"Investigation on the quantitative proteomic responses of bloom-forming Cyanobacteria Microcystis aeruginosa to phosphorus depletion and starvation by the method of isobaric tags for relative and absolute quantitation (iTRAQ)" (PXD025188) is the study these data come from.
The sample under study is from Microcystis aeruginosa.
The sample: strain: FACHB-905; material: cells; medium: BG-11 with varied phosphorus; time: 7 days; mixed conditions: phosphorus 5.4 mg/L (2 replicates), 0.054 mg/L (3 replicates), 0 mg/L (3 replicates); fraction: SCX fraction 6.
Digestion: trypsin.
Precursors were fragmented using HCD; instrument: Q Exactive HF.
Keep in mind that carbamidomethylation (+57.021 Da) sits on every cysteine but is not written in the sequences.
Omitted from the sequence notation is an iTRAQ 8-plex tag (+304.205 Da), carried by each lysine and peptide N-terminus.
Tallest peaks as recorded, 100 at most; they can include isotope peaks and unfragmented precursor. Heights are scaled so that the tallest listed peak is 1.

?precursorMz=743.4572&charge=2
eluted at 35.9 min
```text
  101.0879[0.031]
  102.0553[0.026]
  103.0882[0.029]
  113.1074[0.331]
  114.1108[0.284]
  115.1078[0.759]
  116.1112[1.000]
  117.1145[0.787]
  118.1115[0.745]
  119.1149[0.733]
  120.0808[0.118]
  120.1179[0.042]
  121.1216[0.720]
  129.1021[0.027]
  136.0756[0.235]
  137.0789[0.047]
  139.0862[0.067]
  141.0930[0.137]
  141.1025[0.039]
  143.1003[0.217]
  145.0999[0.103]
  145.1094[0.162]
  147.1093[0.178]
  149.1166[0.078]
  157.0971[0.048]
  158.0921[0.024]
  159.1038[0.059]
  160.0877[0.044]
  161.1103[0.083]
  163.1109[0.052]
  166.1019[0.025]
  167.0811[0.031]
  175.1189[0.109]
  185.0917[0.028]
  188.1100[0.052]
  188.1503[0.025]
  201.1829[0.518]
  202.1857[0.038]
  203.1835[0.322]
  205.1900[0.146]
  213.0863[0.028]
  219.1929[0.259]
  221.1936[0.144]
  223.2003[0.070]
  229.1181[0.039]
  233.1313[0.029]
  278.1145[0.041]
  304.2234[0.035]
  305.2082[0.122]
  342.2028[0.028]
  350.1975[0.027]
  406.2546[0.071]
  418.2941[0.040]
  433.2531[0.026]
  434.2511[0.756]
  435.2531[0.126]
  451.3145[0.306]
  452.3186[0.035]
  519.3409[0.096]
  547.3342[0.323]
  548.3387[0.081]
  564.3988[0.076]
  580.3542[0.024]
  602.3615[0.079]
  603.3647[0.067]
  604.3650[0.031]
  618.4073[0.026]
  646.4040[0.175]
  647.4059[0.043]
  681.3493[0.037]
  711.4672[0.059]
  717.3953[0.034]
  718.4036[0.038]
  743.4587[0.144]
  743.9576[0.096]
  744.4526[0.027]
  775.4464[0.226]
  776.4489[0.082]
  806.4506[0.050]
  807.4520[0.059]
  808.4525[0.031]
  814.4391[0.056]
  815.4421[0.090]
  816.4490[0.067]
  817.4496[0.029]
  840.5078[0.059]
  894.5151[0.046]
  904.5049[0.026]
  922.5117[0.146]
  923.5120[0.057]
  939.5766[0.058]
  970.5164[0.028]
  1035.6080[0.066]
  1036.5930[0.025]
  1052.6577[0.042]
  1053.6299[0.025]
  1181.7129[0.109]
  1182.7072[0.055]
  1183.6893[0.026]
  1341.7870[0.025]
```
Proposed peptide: EIVEFLK
Confidence in the match: almost certain
Theoretical neutral mass: 1484.9064 Da | Precursor error: -4.4 ppm | Explained intensity: 64% | Backbone bonds with an ion: 6 of 6 | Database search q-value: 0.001 | Protein: ATP-dependent zinc metalloprotease FtsH (ftsH, B0JLZ6) | Protein's organism: Microcystis aeruginosa | Neutral mass: 1484.900 Da
Ion assignments: immonium E (102.0553) | reporter (113.1074) | reporter (114.1108) | reporter (115.1078) | reporter (116.1112) | reporter (117.1145) | reporter (118.1115) | reporter (119.1149) | reporter (120.1179) | reporter (121.1216) | intact tag (305.2082) | IVE internal (342.2028) | a1 (406.2546) | b1 (434.2511) | b1 M+1 (435.2531) | y1 (451.3145) | y1 M+1 (452.3186) | a2 (519.3409) | b2 (547.3342) | b2 M+1 (548.3387) | y2 (564.3988) | a3 (618.4073) | b3 (646.4040) | b3 M+1 (647.4059) | y3 (711.4672) | precursor++ (743.4587) | precursor++ M+1 (743.9576) | precursor++ M+2 (744.4526) | b4 (775.4464) | b4 M+1 (776.4489) | y4 (840.5078) | a5 (894.5151) | b5-H2O (904.5049) | b5 (922.5117) | b5 M+1 (923.5120) | y5 (939.5766) | y6 (1052.6577)